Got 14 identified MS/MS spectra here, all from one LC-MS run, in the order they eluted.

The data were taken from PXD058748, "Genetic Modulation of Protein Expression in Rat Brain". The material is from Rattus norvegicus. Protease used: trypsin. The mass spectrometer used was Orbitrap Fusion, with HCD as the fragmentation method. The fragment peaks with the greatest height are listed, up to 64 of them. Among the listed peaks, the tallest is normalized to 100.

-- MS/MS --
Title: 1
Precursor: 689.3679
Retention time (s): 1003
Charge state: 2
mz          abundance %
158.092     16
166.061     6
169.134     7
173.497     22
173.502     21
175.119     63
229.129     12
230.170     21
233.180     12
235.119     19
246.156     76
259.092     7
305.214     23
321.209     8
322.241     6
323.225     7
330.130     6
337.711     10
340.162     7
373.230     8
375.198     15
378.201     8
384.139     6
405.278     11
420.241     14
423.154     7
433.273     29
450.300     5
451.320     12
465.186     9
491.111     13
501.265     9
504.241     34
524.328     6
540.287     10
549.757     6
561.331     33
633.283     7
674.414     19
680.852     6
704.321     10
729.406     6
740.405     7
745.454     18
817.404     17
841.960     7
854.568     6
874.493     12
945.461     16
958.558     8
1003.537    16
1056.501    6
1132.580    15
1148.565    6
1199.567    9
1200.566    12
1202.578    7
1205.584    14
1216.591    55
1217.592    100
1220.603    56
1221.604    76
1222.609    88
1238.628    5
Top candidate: (+304.21)-QQLAEEEAR [firm, 99%]
PTMs: a TMTpro tag on the N-terminus
Formula: C51[13C]7H97N15[15N]2O21
Mass error: -0.6 ppm
Explained peaks:
246.16,y2
175.12,y1
504.24,y4
561.33,b2
433.27,b1
305.21,cleaved tag
674.41,b3
745.45,b4
817.40,y7
945.46,y8
158.09,y1-NH3
1003.54,b6
1132.58,b7
375.20,y3
229.13,y2-NH3
874.49,b5
405.28,a1
704.32,y6
633.28,y5
680.85,parent-NH3(2+)
330.13,int. AEE

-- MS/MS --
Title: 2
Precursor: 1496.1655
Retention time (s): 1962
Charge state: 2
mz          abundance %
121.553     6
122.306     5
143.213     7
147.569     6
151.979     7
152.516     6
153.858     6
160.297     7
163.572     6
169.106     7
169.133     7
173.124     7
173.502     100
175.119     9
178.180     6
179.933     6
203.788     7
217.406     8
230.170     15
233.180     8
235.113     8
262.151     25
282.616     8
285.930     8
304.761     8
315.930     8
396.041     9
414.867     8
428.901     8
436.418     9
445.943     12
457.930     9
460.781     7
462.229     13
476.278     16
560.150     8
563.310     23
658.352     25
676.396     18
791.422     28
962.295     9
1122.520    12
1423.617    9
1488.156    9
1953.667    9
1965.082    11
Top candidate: (+304.21)-GNSLDSDEC(+57.02)SLSSGTQSSGC(+57.02)PVAESR [good, 90%]
PTMs: a TMTpro tag on the N-terminus, carbamidomethylation on C9 and carbamidomethylation on C20
Formula: C110[13C]7H192N34[15N]2O51S2
Mass error: +0.3 ppm
Source protein: TIAM Rac1 associated GEF 2 (Tiam2, D3ZMS5)
Protein's organism: Rattus norvegicus
Explained peaks:
791.42,b5
658.35,y6
262.15,y2
563.31,b3
676.40,b4
476.28,b2
462.23,y4
1122.52,b8
175.12,y1

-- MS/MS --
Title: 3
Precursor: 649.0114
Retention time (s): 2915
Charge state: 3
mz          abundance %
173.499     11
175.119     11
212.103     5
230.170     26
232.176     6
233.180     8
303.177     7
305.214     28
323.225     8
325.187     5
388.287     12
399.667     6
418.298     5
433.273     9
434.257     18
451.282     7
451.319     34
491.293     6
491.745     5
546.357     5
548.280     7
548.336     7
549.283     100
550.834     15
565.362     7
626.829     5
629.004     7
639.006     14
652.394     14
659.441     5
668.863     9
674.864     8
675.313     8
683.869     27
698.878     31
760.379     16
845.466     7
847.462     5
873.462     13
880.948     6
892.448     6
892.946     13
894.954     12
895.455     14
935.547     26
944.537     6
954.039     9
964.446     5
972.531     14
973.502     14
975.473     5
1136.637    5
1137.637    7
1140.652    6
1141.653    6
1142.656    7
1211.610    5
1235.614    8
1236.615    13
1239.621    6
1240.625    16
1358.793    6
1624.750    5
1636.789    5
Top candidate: (+304.21)-QLLSSHNTDLDELR [good, 90%]
PTMs: a TMTpro tag on the N-terminus
Formula: C76[13C]7H138N22[15N]2O29
Mass error: -5.8 ppm
Source protein: TBC domain-containing protein (Tbc1d22b, A6JJV3)
Protein's organism: Rattus norvegicus
Explained peaks:
698.88,b10-NH3(2+)
305.21,cleaved tag
760.38,y6
175.12,y1
433.27,b1
659.44,b3
975.47,y8
546.36,b2

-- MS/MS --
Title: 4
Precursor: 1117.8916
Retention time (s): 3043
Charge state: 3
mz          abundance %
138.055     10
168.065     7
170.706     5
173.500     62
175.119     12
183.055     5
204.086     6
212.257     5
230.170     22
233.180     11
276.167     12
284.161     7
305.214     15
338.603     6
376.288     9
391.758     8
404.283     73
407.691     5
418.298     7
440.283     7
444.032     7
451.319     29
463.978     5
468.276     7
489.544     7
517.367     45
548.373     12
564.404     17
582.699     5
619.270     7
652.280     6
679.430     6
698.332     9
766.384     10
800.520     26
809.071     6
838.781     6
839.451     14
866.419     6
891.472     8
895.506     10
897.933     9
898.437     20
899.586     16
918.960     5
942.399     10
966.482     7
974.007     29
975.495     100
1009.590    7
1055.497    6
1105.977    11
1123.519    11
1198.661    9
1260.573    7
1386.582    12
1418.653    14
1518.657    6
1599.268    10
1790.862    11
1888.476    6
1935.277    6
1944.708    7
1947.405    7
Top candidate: (+304.21)-VIPSVVIEPASNHEGEEHQETTTGTETR [good, 90%]
PTMs: a TMTpro tag on the N-terminus
Formula: C135[13C]7H228N38[15N]2O53
Mass error: -0.6 ppm
Source protein: Amphiphysin (Amph, O08838)
Protein's organism: Rattus norvegicus
Explained peaks:
404.28,b1
517.37,b2
800.52,b5
899.59,b6
305.21,cleaved tag
276.17,y2
175.12,y1
1123.52,y10
1105.98,y20(2+)
376.29,a1
1260.57,y11
284.16,int. PSV
866.42,y8
1518.66,y13

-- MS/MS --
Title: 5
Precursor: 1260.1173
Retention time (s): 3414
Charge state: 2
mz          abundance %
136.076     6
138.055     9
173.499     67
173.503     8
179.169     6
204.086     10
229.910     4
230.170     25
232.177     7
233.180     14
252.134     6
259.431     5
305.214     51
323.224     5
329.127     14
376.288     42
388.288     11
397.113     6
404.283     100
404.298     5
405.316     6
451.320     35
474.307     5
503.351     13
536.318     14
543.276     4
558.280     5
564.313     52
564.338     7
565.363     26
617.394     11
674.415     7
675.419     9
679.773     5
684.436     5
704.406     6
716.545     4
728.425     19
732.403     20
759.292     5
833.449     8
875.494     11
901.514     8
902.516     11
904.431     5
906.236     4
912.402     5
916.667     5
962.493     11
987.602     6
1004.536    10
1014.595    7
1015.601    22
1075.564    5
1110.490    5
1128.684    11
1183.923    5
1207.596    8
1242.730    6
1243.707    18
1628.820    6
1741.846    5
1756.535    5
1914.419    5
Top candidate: (+304.21)-VC(+57.02)PATESTYSDEFYNK(+304.21) [firm, 99%]
PTMs: a TMTpro tag on the N-terminus, carbamidomethylation on C2 and a TMTpro tag on K16
Formula: C99[13C]14H169N21[15N]4O37S
Mass error: +0.7 ppm
Source protein: Ubiquitin-like modifier activating enzyme 6 (Uba6, A0ABK0LTY5)
Protein's organism: Rattus norvegicus
Explained peaks:
404.28,b1
564.31,b2
305.21,cleaved tag
376.29,a1
451.32,y1
565.36,y2
732.40,b4
728.43,y3
329.13,int. C(+57.02)PA
536.32,a2
962.49,b6
875.49,y4
1004.54,y5
833.45,b5
136.08,immonium Y
704.41,a4

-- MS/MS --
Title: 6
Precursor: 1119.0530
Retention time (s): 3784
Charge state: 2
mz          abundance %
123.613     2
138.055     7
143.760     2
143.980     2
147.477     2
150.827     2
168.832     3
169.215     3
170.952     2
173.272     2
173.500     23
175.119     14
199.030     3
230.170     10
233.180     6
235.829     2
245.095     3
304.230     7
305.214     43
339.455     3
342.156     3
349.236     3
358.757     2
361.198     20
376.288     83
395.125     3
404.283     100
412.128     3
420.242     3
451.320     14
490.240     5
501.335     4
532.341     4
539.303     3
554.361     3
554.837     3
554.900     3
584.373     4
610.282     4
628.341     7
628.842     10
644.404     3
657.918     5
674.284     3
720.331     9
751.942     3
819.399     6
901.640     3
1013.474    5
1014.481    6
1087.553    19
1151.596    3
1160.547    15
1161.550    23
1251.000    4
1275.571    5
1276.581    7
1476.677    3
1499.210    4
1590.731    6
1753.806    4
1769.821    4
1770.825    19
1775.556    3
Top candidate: (+304.21)-VPM(+15.99)NTVDFGHVTEEWR [firm, 99%]
PTMs: a TMTpro tag on the N-terminus and oxidation on M3
Formula: C93[13C]7H150N24[15N]2O30S
Mass error: +0.3 ppm
Source protein: Synaptotagmin-1 (Syt1, P21707)
Protein's organism: Rattus norvegicus
Explained peaks:
404.28,b1
376.29,a1
305.21,cleaved tag
361.20,y2
1160.55,y9
175.12,y1
720.33,y5
1276.58,y10+i
819.40,y6
490.24,y3
1275.57,y10
1013.47,y8
1769.82,y15-CH4SO
584.37,b3-CH4SO
501.34,b2
245.10,int. PM(+15.99)
342.16,int. FGH
674.28,int. PM(+15.99)NTVD

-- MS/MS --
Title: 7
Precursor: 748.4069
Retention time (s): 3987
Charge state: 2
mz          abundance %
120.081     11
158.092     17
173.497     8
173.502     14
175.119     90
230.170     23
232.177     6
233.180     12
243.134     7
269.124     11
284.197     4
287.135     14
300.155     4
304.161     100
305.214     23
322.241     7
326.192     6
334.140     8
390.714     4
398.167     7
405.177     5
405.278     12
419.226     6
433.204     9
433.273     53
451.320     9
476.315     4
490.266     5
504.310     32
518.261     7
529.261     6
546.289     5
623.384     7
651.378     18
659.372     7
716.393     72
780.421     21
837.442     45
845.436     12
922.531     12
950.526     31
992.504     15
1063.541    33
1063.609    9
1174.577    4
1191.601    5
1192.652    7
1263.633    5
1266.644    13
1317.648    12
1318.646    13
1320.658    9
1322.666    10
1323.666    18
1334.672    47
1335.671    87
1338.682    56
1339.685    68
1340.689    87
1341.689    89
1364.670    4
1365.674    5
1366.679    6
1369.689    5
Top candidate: (+304.21)-QAFEGLLEER [firm, 99%]
PTMs: a TMTpro tag on the N-terminus
Formula: C60[13C]7H107N15[15N]2O21
Mass error: -0.7 ppm
Source protein: Mitoguardin 2 (Miga2, A6JTY1)
Protein's organism: Rattus norvegicus
Explained peaks:
304.16,y2
175.12,y1
716.39,y6
433.27,b1
837.44,b5
1063.54,y9
504.31,b2
950.53,b6
305.21,cleaved tag
780.42,b4
651.38,b3
158.09,y1-NH3
992.50,y8
287.14,y2-NH3
922.53,a6
405.28,a1
845.44,y7
120.08,immonium F
1063.61,b7
433.20,y3
334.14,int. FEG
623.38,a3
1192.65,b8
243.13,int. LE
659.37,y5
529.26,y4-NH3
546.29,y4
405.18,int. AFEG
284.20,int. GLL
300.16,int. EGL
476.32,a2

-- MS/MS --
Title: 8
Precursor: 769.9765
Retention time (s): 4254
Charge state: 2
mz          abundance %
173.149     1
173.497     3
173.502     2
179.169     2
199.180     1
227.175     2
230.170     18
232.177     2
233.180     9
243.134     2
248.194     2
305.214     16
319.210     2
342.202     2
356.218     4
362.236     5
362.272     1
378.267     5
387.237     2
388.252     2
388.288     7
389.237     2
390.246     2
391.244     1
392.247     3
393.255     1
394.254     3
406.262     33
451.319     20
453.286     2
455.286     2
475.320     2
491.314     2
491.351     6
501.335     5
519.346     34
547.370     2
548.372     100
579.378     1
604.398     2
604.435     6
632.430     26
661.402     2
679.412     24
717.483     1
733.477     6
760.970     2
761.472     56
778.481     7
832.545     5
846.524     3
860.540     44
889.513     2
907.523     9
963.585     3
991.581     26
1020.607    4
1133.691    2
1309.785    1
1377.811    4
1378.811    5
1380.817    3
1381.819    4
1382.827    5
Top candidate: (+304.21)-TLIEVMPK(+304.21) [firm, 99%]
PTMs: a TMTpro tag on the N-terminus and a TMTpro tag on K8
Formula: C58[13C]14H125N11[15N]4O18S
Mass error: -0.9 ppm
Source protein: Cytoplasmic FMR1-interacting protein (Cyfip2, A0A0G2JT63)
Protein's organism: Rattus norvegicus
Explained peaks:
548.37,y2
761.47,b4
860.54,b5
519.35,b2
406.26,b1
632.43,b3
991.58,b6
679.41,y3
451.32,y1
305.21,cleaved tag
907.52,y5
778.48,y4
491.35,a2
604.44,a3
733.48,a4
501.34,b2-H2O
378.27,a1
832.55,a5
1020.61,y6
356.22,int. LIE
963.59,a6
889.51,y5-H2O
342.20,int. IEV
1133.69,y7
227.18,int. LI
661.40,y3-H2O
243.13,int. IE
760.97,parent-H2O(2+)
455.29,int. LIEV
199.18,int. LI-CO

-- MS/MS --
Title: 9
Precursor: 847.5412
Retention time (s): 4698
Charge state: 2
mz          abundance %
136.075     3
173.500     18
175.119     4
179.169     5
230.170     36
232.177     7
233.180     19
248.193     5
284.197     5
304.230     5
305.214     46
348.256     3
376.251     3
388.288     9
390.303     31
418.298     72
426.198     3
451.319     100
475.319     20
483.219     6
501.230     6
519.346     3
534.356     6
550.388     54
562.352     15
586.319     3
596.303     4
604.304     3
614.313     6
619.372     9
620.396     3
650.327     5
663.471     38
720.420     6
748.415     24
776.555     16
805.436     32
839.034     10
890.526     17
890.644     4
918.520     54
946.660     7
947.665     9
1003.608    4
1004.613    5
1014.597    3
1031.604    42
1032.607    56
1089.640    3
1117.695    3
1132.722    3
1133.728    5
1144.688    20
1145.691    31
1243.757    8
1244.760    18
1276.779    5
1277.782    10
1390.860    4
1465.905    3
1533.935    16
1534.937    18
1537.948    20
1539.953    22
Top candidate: (+304.21)-LGSGEGLIIVK(+304.21) [firm, 99%]
PTMs: a TMTpro tag on the N-terminus and a TMTpro tag on K11
Formula: C65[13C]14H138N14[15N]4O21
Mass error: +2.6 ppm
Source protein: Rap guanine nucleotide exchange factor 4 (Rapgef4, Q9Z1C7)
Protein's organism: Rattus norvegicus
Explained peaks:
451.32,y1
418.30,b1
918.52,b7
550.39,y2
305.21,cleaved tag
1031.60,b8
663.47,y3
805.44,b6
390.30,a1
748.42,b5
1144.69,b9
475.32,b2
890.53,a7
776.56,y4
562.35,b3
947.67,y6+i
619.37,b4
1243.76,b10
946.66,y6
720.42,a5
534.36,a3
1276.78,y10
284.20,int. GLI
1004.61,a8+i
1003.61,a8
1132.72,y8

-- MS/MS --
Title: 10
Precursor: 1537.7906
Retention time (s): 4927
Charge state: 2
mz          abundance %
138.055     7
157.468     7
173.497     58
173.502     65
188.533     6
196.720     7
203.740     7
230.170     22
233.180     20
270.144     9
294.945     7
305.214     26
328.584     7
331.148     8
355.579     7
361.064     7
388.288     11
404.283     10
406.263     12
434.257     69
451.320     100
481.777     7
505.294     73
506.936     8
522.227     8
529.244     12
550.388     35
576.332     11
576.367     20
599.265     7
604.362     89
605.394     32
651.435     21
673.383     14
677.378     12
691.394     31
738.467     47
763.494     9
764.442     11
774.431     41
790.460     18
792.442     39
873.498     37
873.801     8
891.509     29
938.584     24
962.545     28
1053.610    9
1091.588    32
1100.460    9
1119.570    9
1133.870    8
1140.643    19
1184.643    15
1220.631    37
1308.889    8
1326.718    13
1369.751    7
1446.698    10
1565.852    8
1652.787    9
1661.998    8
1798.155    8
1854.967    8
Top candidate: (+304.21)-EAVSTVAEEPATMQWSDSLSTVK(+304.21) [firm, 99%]
PTMs: a TMTpro tag on the N-terminus and a TMTpro tag on K23
Formula: C121[13C]14H218N28[15N]4O46S
Mass error: -3.5 ppm
Explained peaks:
451.32,y1
604.36,b3
505.29,b2
434.26,b1
738.47,y4
774.43,b5-H2O
792.44,b5
1220.63,b9
873.50,b6-H2O
550.39,y2
1091.59,b8
691.39,b4
891.51,b6
962.55,b7
305.21,cleaved tag
938.58,y6
651.44,y3
576.37,a3
1140.64,y8
673.38,b4-H2O
1326.72,y9
406.26,a1
529.24,int. PATMQ
764.44,a5
1053.61,y7
270.14,int. PAT
1854.97,y14

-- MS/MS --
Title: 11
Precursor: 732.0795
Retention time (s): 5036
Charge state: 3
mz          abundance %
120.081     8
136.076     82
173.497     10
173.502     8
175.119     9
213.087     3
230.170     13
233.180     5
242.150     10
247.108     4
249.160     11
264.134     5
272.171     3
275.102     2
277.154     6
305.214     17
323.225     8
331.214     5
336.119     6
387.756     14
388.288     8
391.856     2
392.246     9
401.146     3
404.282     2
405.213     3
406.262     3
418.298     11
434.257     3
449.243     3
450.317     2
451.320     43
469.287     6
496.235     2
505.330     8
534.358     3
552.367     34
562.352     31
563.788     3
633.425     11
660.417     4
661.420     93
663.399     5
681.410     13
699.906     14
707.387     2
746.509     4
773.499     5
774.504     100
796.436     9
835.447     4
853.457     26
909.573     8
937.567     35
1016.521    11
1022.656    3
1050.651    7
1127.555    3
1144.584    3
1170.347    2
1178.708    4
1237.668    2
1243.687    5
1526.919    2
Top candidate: (+304.21)-SLGVLYLQYGDETK(+304.21) [firm, 99%]
PTMs: a TMTpro tag on the N-terminus and a TMTpro tag on K14
Formula: C88[13C]14H162N18[15N]4O30
Mass error: -0.5 ppm
Explained peaks:
774.50,b5
661.42,b4
136.08,immonium Y
451.32,y1
937.57,b6
552.37,y2
562.35,b3
853.46,y5
305.21,cleaved tag
681.41,y3
249.16,int. LY-CO
633.43,a4
1016.52,y6
242.15,int. LQ
392.25,b1
796.44,y4
505.33,b2
909.57,a6
1050.65,b7
336.12,int. YGD
277.15,int. LY
663.40,y3-H2O
835.45,y5-H2O
746.51,a5
1178.71,b8
563.79,y7-H2O(2+)
405.21,int. YLQ
534.36,a3
1144.58,y7
1022.66,a7
1127.56,y7-NH3

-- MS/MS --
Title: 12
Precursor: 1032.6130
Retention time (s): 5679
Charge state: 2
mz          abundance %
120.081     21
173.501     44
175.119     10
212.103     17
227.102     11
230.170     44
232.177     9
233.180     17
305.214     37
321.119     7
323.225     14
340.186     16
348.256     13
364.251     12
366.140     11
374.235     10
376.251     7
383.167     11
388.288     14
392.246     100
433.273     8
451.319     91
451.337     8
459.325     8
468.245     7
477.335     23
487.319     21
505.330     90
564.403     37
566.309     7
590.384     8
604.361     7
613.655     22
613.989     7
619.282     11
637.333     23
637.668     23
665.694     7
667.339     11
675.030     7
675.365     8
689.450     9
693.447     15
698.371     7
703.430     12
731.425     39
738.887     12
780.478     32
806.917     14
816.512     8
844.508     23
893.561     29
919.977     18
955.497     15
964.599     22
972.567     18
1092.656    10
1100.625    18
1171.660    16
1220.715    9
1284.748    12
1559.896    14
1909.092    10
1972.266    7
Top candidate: (+304.21)-SLPELQQALSELK(+304.21) [firm, 99%]
PTMs: a TMTpro tag on the N-terminus and a TMTpro tag on K13
Formula: C80[13C]14H160N18[15N]4O28
Mass error: -0.4 ppm
Source protein: NAD(+) hydrolase SARM1 (Sarm1, D3ZUM2)
Protein's organism: Rattus norvegicus
Explained peaks:
392.25,b1
451.32,y1
505.33,b2
731.43,b4
305.21,cleaved tag
564.40,y2
780.48,y4
893.56,y5
477.34,a2
844.51,b5
964.60,y6
487.32,b2-H2O
1100.63,b7
972.57,b6
1171.66,b8
340.19,int. LPE
693.45,y3
1559.90,y11
703.43,a4
364.25,a1
1284.75,b9
227.10,int. PE
667.34,int. PELQQA
1092.66,y7
1220.72,y8
816.51,a5
468.25,int. PELQ

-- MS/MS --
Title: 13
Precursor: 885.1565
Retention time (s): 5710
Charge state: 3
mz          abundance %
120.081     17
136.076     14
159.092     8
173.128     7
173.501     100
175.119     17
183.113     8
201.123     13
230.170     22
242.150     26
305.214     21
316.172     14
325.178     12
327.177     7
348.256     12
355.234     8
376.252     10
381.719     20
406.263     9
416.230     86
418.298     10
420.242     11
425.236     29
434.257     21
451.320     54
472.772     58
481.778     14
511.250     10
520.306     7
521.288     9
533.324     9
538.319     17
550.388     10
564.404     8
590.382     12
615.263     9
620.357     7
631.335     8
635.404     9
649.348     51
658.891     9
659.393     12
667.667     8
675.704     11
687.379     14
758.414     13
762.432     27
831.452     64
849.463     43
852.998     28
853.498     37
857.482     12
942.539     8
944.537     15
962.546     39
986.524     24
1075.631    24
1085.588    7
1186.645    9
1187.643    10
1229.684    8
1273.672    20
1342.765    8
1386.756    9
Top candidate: (+304.21)-ESQISLLQLSTVEVATQLSM(+15.99)R [good, 90%]
PTMs: a TMTpro tag on the N-terminus and oxidation on M20
Formula: C107[13C]7H198N28[15N]2O39S
Mass error: +5.6 ppm
Source protein: Rap guanine nucleotide exchange factor 2 (Rapgef2, F1M386)
Protein's organism: Rattus norvegicus
Explained peaks:
831.45,b5-H2O
649.35,b3
849.46,b5
962.55,b6
762.43,b4
986.52,y9-CH4SO
1075.63,b7
305.21,cleaved tag
434.26,b1
1273.67,y12-CH4SO
175.12,y1
944.54,b6-H2O
687.38,y6-CH4SO
758.41,y7-CH4SO
857.48,y8-CH4SO
1187.64,y11-CH4SO+i
406.26,a1
521.29,b2
1186.65,y11-CH4SO
1386.76,y13-CH4SO
355.23,int. LLQ
631.34,b3-H2O
1085.59,y10-CH4SO

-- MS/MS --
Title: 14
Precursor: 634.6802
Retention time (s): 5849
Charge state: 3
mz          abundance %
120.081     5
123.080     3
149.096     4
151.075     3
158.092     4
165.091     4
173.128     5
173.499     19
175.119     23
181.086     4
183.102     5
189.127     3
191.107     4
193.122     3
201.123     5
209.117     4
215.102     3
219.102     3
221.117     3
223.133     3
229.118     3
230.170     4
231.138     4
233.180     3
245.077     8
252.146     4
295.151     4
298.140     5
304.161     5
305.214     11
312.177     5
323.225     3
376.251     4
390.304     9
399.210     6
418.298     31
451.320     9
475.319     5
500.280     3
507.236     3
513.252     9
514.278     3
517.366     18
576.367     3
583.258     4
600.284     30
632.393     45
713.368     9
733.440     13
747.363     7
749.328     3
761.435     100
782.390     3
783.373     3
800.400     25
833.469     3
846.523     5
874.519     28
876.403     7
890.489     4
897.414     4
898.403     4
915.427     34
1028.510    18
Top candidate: (+304.21)-IVDEILDSLSNSHR [firm, 99%]
PTMs: a TMTpro tag on the N-terminus
Formula: C75[13C]7H137N21[15N]2O28
Mass error: +0.5 ppm
Source protein: Capping protein regulator and myosin 1 linker 1 (Carmil1, A0A8I6A2B1)
Protein's organism: Rattus norvegicus
Explained peaks:
761.44,b4
632.39,b3
915.43,y8
418.30,b1
600.28,y5
874.52,b5
800.40,y7
175.12,y1
517.37,b2
1028.51,y9
733.44,a4
305.21,cleaved tag
390.30,a1
513.25,y4
713.37,y6
245.08,int. DE
399.21,y3
312.18,y2
201.12,int. SL
173.13,int. SL-CO
846.52,a5
583.26,y5-NH3
897.41,y8-H2O
898.40,y8-NH3
295.15,y2-NH3
158.09,y1-NH3
229.12,int. LD
215.10,int. VD
783.37,y7-NH3
782.39,y7-H2O